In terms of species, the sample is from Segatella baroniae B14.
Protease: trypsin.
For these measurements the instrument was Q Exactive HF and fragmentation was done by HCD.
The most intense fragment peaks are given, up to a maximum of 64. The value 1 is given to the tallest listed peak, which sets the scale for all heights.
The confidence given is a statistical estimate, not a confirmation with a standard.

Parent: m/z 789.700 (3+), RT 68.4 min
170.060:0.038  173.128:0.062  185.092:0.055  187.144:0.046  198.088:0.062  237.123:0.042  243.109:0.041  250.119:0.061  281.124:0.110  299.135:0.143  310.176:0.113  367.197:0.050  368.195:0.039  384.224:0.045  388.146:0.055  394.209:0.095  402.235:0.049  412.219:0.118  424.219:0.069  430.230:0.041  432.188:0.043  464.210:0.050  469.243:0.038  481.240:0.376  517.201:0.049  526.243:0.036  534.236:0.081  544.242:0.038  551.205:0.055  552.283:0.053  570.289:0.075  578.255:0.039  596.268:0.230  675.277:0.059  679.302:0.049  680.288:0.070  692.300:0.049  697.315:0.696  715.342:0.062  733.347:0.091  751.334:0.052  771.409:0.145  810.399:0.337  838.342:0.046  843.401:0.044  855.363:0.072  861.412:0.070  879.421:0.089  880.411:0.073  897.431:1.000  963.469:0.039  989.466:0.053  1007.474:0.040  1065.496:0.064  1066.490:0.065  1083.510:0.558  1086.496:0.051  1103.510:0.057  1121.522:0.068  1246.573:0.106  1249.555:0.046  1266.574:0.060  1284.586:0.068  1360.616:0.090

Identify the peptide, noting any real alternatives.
{"GGTTLGTYGAQNYWSITDGNYK": "99%"}

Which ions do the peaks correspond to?
310.18 y2 +YK; 424.22 y3 +N; 481.24 y4 +G; 596.27 y5 +D; 697.32 y6 +T; 810.40 y7 +I; 897.43 y8 +S; 1083.51 y9 +W; 1246.57 y10 +Y; 1360.62 y11 +N; 430.23 b5; 879.42 b10; 1007.47 b11 +Q; 1121.52 b12 +N; 1284.59 b13 +Y; 464.21 y4-NH3; 578.26 y5-H2O; 679.30 y6-H2O; 680.29 y6-NH3; 880.41 y8-NH3; 1065.50 y9-H2O; 1066.49 y9-NH3; 198.09 b3-H2O; 299.14 b4-H2O; 412.22 b5-H2O; 469.24 b6-H2O; 570.29 b7-H2O; 733.35 b8-H2O; 861.41 b10-H2O; 989.47 b11-H2O; 1103.51 b12-H2O; 1266.57 b13-H2O; 402.24 a5; 243.11 internal QN; 388.15 internal TDGN